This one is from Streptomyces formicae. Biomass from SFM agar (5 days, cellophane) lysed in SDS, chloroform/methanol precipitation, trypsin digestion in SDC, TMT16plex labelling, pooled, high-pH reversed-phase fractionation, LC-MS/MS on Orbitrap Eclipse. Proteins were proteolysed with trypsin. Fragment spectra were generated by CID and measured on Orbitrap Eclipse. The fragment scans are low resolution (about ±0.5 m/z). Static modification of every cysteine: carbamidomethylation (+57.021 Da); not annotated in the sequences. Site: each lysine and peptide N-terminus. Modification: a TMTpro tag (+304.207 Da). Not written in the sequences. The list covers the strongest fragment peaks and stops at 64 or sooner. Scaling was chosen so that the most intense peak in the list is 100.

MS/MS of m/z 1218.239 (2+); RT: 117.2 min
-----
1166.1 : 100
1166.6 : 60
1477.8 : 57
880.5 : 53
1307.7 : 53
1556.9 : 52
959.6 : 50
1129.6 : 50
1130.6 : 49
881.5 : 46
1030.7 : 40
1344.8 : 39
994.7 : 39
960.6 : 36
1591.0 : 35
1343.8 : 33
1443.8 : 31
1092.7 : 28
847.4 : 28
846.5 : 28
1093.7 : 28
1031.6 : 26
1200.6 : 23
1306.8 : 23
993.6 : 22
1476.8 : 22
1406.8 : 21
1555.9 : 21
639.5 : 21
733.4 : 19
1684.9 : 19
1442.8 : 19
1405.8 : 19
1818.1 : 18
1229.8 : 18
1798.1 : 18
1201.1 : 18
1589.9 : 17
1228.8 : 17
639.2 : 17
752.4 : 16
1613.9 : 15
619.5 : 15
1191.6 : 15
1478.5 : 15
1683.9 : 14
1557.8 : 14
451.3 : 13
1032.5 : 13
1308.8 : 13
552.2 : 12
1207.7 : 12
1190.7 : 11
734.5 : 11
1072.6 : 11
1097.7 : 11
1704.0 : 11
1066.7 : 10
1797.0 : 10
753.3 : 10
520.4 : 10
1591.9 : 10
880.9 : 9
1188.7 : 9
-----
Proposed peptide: SQVNIIAVVDVIGALSTK, 99%
PTMs: only the fixed ones
Intensity explained: 42%
Source protein: Uncharacterized protein (KY5_6406c, A0A291QIV9)
Position in protein: 8-25
Taxon: Streptomyces formicae
Neutral mass: 2434.463 Da
Order not shown by the fragments: S1-Q2, G13-A14
Fragment ions: 880.5 y6; 959.6 b6; 1129.6 b8; 1030.7 b7; 960.6 b6 iso1; 1343.8 b10; 1092.7 y8; 846.5 b5; 1031.6 b7 iso1; 1306.8 y10; 993.6 y7; 1476.8 y12; 1555.9 b12; 639.5 y3; 733.4 b4; 1442.8 b11; 1405.8 y11; 1589.9 y13; 1228.8 b9; 752.4 y4; 619.5 b3; 1683.9 b14; 451.3 y1; 552.2 y2; 1207.7 y9; 1190.7 y9-NH3; 1797.0 b15; 753.3 y4 iso1; 520.4 b2